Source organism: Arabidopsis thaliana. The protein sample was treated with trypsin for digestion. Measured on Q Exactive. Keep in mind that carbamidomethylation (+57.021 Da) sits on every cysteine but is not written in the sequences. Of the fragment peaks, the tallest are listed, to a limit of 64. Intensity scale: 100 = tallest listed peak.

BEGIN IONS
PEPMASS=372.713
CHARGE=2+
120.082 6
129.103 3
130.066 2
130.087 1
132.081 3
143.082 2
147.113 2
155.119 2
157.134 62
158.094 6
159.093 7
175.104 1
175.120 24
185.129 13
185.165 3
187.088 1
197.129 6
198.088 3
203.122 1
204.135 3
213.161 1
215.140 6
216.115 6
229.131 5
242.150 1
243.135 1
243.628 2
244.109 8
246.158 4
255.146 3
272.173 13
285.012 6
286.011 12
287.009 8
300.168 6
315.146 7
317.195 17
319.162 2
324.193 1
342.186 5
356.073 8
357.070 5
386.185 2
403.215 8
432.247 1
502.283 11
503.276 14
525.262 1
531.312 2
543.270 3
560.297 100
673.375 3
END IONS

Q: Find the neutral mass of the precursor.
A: The expression (m/z − 1.00728) × 2 evaluates to 743.411 Da.

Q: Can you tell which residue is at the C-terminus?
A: Arginine, R.

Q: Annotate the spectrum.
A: [(175.120, "y1 +R"), (246.158, "y2 +A"), (317.195, "y3 +A"), (503.276, "y4 +W"), (560.297, "y5 +G"), (673.375, "y6 +L"), (185.129, "b2 +AL"), (242.150, "b3 +G"), (158.094, "y1-17"), (229.131, "y2-17"), (300.168, "y3-17"), (243.628, "y4-17^2+"), (543.270, "y5-17"), (157.134, "a2"), (143.082, "internal AA"), (216.115, "internal GW-28"), (244.109, "internal GW"), (315.146, "internal GWA"), (386.185, "internal GWAA"), (159.093, "imm(W)")]

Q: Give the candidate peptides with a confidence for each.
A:
#1 ALGWAAR: 0.99

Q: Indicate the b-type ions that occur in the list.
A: b2 and b3.

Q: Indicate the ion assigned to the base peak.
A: m/z 560.297 is y5: the last 5 residues (GWAAR), charge 1+.

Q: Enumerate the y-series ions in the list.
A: y1, y2, y3, y4, y5 and y6.